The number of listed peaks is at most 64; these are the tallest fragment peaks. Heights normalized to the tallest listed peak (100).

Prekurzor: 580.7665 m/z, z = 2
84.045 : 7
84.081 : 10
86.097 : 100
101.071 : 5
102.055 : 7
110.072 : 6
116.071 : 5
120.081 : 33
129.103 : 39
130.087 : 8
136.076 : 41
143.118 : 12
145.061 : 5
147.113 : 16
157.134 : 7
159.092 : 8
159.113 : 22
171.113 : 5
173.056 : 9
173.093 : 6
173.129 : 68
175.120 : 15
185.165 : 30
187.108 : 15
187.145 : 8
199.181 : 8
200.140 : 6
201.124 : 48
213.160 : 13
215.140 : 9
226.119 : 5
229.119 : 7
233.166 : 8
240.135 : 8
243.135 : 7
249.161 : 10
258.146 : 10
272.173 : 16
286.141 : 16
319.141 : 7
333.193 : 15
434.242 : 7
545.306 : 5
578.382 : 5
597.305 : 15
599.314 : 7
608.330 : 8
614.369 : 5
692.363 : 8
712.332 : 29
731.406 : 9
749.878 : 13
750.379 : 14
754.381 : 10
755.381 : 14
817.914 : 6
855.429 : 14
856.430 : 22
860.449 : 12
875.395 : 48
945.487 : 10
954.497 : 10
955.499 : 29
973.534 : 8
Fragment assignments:
m/z 147.113: y1 +K
m/z 333.193: y2 +W
m/z 434.242: y3 +T
m/z 597.305: y4 +Y
m/z 712.332: y5 +D
m/z 875.395: y6 +Y
m/z 173.056: b2 +DG
m/z 286.141: b3 +I
m/z 129.103: y1-H2O
m/z 130.087: y1-NH3
m/z 145.061: a2
m/z 258.146: a3
m/z 84.081: imm. K-NH3
m/z 86.097: imm. L/I
m/z 136.076: imm. Y
m/z 159.092: imm. W
Rank 1: DGIYDYTWK, 99%
Modifications: none | Mass error: -0.1 ppm | Explained intensity: 38% | Bonds covered: 7 of 8 | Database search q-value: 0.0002 | Neutral mass: 1159.518 Da | Residues the ladder does not order: D1-G2

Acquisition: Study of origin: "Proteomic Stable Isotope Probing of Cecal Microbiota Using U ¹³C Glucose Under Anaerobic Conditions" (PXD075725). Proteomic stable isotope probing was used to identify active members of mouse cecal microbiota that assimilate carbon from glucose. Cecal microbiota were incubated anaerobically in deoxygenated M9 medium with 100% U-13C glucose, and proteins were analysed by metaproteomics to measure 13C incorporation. Experimental condition: organism: mouse cecal microbiota; treatment: 100% U-13C glucose labelling; medium: deoxygenated M9 medium with 0.3 g/L sodium thioglycolate; setting: anaerobic incubation. Enzyme used for proteolysis: trypsin. The mass spectrometer used was Orbitrap Fusion Lumos, with HCD as the fragmentation method.